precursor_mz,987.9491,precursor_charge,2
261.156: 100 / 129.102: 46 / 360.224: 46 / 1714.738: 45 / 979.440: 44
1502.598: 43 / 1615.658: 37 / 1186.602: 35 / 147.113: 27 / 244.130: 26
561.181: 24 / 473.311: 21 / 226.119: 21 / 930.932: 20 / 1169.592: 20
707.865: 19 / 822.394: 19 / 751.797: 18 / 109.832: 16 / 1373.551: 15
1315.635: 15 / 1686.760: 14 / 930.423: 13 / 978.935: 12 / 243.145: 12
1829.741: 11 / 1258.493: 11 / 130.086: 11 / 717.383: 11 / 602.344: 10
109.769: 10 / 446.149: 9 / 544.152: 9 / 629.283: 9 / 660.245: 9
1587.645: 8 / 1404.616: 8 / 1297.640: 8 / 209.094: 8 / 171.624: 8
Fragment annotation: 147.11 -> y1 +K, 261.16 -> y2 +N, 360.22 -> y3 +V, 473.31 -> y4 +I, 602.34 -> y5 +E, 717.38 -> y6 +D, 1186.60 -> y10, 1315.64 -> y11 +E, 707.87 -> y12^2 +V, 822.39 -> y14^2 +ND, 930.42 -> y16^2 +TD, 446.15 -> b4, 561.18 -> b5 +D, 660.25 -> b6 +V, 1258.49 -> b11, 1373.55 -> b12 +D, 1502.60 -> b13 +E, 751.80 -> b13^2, 1615.66 -> b14 +I, 1714.74 -> b15 +V, 129.10 -> y1-H2O, 130.09 -> y1-NH3, 243.15 -> y2-H2O, 244.13 -> y2-NH3, 1169.59 -> y10-NH3, 1297.64 -> y11-H2O, 544.15 -> b5-NH3, 978.94 -> precursor-H2O^2, 979.44 -> precursor-NH3^2, 930.93 -> y16^2 13C
Best hit: DTDNDVEPTRDDEIVNK
Certainty: confident, 99%
Mods: none
Chemical formula: C79H127N23O36
Matched intensity: 87%
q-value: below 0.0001
Order taken from the database: T2-D3, P8-D11

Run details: Protease: trypsin. Peptide fragmentation: HCD.